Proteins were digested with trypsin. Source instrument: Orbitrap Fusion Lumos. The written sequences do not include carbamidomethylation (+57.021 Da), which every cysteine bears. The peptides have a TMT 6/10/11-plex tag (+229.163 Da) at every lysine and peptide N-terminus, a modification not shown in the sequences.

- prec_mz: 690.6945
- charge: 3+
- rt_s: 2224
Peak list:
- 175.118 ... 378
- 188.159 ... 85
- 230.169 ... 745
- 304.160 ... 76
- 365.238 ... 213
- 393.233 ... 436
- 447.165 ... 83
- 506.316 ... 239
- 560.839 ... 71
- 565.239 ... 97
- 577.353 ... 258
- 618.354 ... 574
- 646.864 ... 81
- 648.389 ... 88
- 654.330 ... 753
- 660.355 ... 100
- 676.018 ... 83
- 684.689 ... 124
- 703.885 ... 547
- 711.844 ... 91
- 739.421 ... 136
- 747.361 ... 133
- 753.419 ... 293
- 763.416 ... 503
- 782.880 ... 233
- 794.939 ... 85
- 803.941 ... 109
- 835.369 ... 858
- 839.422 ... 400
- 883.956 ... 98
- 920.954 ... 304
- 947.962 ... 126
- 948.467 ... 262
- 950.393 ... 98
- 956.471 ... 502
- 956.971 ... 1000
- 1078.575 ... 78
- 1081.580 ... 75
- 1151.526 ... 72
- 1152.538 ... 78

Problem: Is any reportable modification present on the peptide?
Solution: Negative.

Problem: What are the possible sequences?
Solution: YLAADKDGNVTCER - secure

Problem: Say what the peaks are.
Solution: y7 = 835.369 | y9^2 = 654.330 | intact tag = 230.169 | b7^2 = 618.354 | b9^2 = 703.885 | b5 = 763.416 | b1 = 393.233 | y13^2 = 839.422 | y1 = 175.118 | b10^2 = 753.419 | b3 = 577.353 | b2 = 506.316 | y12^2 = 782.880 | a1 = 365.238 | y11^2 = 747.361 | p-18^3 = 684.689 | b11^2 = 803.941 | b12^2 = 883.956 | y8 = 950.393 | y4 = 565.239 | y10^2 = 711.844 | b4 = 648.389 | b11-18^2 = 794.939 | y3-17 = 447.165 | b8^2 = 646.864 | y2 = 304.160 | b6^2 = 560.839

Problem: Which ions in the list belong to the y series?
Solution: y1, y2, y4, y7, y8, y9, y10, y11, y12 and y13.

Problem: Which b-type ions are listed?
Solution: b1, b2, b3, b4, b5, b6, b7, b8, b9, b10, b11 and b12.

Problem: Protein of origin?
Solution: Fascin (FSCN1, A0ABI7WIB7), residues 69 to 82.

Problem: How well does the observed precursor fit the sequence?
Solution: The error is 0.0 ppm relative to the theoretical m/z of 690.6945.